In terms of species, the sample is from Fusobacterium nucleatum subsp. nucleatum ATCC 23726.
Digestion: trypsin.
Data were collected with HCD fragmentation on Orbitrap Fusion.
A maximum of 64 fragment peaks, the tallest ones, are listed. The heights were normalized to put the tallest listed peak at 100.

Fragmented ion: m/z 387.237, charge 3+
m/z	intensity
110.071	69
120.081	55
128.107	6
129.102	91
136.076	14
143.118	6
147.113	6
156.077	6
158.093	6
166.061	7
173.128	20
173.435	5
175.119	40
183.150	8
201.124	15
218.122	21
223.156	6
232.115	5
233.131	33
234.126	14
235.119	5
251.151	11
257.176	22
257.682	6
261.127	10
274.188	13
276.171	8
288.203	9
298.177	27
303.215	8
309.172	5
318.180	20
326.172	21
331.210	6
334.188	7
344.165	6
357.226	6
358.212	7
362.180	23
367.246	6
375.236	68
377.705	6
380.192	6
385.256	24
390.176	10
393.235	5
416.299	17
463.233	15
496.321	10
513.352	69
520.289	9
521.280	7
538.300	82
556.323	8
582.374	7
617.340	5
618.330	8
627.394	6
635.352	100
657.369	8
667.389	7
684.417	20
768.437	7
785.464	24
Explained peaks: y1 at 147.113; y2 at 303.215; y3 at 416.299; y4 at 513.352; y4^2+ at 257.176; y5 at 627.394; y6 at 684.417; y7 at 785.464; y7^2+ at 393.235; b2 at 276.171; b3 at 375.236; y1-18 at 129.102; y4-17 at 496.321; y6-17 at 667.389; y7-17 at 768.437; b3-18 at 357.226; b3-17 at 358.212; internal PLR at 367.246; Imm-F at 120.081
Interpretation: FKVTGNPLRK
Posterior probability: 99%
Runners-up: none found
Bond coverage: 8 of 9
Taxon: Fusobacterium nucleatum
Stretches of unproven order: F1-K2